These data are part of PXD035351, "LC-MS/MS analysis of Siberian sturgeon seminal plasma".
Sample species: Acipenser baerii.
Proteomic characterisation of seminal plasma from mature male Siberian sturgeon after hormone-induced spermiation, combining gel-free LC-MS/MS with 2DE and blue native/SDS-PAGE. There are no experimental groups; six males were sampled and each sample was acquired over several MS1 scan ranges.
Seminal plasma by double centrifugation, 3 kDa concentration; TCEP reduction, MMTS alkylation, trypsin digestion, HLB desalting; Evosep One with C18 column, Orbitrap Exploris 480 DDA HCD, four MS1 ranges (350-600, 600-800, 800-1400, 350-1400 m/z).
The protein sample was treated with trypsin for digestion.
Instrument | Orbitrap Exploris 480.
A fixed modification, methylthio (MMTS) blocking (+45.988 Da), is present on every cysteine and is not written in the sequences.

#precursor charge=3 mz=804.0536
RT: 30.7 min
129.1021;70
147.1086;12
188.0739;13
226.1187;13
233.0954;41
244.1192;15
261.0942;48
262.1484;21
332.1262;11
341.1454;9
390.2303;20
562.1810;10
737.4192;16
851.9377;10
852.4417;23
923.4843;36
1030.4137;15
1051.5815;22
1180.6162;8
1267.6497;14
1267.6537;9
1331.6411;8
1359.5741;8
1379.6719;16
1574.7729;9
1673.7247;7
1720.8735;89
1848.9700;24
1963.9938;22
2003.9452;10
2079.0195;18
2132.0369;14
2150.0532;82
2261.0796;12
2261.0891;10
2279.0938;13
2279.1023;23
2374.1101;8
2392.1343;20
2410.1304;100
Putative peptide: MEADDKPQDLSEKADSFIKDK
Confidence: 99%
Modifications: none | Elemental formula: C102H164N26O39S | Monoisotopic mass: 2409.1370 Da | Error: +0.8 ppm | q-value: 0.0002 | Observed mass: 2409.139 Da | Order taken from the database: P7-D9, S16-I18, K19-K21
Fragment matches: 129.1021 (y1-18), 226.1187 (int. PQ), 233.0954 (a2), 332.1262 (b3), 341.1454 (int. PQD), 390.2303 (y3), 562.1810 (b5), 737.4192 (y6), 851.9377 (y15-18^2), 852.4417 (y7), 923.4843 (y8), 1030.4137 (b9), 1051.5815 (y9), 1180.6162 (y10), 1267.6537 (y11), 1359.5741 (b12), 1673.7247 (b15), 1720.8735 (y15), 1848.9700 (y16), 1963.9938 (y17), 2079.0195 (y18), 2132.0369 (y19-18), 2150.0532 (y19), 2261.0891 (y20-18), 2279.1023 (y20), 2410.1304 (parent)